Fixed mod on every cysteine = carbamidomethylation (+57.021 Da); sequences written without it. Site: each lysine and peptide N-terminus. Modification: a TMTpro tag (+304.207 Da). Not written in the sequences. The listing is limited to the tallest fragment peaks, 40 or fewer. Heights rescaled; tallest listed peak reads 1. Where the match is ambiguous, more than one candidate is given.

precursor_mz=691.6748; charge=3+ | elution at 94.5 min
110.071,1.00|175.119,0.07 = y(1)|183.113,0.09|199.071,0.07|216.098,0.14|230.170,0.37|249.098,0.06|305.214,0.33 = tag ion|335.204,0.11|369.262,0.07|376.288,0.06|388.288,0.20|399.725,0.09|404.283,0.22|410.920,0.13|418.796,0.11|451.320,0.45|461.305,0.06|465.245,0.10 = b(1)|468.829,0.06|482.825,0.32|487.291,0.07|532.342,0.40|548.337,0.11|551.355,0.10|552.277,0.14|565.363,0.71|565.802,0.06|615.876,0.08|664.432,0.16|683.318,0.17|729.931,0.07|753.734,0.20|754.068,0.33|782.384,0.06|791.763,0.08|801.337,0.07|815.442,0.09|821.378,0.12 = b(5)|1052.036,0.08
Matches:
* CPGSDVIMIESANYGR: 60%

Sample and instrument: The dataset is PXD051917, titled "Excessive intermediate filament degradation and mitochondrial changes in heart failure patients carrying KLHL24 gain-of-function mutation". The sample under study is from Homo sapiens. Cleaved with trypsin. MS instrument: Orbitrap Exploris 480 | fragmentation: HCD.